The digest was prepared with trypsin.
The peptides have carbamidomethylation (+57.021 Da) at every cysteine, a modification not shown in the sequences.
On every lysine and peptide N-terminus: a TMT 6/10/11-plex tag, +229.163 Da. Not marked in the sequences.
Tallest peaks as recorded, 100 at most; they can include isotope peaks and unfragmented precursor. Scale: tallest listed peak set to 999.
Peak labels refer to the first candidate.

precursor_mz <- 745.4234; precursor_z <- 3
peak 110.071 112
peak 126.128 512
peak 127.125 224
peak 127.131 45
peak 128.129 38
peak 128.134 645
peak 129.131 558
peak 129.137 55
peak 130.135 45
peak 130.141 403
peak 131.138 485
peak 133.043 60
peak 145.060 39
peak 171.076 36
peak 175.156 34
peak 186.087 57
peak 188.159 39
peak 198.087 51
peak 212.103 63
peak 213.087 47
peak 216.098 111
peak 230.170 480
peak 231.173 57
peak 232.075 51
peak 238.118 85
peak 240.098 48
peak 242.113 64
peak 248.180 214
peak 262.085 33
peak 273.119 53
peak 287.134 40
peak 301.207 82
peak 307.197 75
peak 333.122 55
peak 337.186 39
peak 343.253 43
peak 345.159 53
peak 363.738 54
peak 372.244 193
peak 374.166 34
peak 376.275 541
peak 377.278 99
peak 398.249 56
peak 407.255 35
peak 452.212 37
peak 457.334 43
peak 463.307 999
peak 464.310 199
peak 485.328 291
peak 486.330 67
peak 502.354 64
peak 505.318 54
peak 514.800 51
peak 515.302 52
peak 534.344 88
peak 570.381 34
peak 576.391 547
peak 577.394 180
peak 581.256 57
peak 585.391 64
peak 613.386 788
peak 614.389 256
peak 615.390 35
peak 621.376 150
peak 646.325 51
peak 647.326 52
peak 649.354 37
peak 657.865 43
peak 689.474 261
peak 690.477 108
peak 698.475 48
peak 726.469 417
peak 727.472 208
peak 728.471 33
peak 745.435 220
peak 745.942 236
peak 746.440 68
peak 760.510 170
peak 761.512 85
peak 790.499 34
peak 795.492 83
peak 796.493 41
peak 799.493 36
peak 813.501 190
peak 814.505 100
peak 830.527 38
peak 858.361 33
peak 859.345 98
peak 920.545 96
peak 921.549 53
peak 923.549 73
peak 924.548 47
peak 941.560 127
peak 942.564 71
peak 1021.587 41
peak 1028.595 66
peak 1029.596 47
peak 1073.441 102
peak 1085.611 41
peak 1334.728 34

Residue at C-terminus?
Lysine, i.e. K.

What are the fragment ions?
126.128  reporter
127.125  reporter
127.131  reporter
128.129  reporter
128.134  reporter
129.131  reporter
129.137  reporter
130.135  reporter
130.141  reporter
131.138  reporter
133.043  imm. C(cam)
145.060  internal SG
186.087  internal GQ
198.087  internal SQ-H2O
216.098  internal SQ
230.170  whole tag
231.173  whole tag iso1
232.075  internal CA
262.085  internal TC
273.119  internal QSG
287.134  internal GQT
301.207  b1
333.122  internal TCA
345.159  internal CAL
372.244  b2
374.166  internal SGQT
376.275  y1
377.278  y1 iso1
457.334  a3
463.307  y2
464.310  y2 iso1
485.328  b3
486.330  b3 iso1
576.391  y3
577.394  y3 iso1
585.391  a4
613.386  b4
614.389  b4 iso1
615.390  b4 iso2
689.474  y4
690.477  y4 iso1
698.475  a5
726.469  b5
727.472  b5 iso1
728.471  b5 iso2
760.510  y5
761.512  y5 iso1
795.492  b6-H2O
796.493  b6-H2O iso1
813.501  b6
814.505  b6 iso1
920.545  y6
921.549  y6 iso1
923.549  b7-H2O
924.548  b7-H2O iso1
941.560  b7
942.564  b7 iso1
1021.587  y7
1028.595  b8
1029.596  b8 iso1
1085.611  b9

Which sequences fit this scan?
AALQISQSGQTCALLSK (prob. 99%)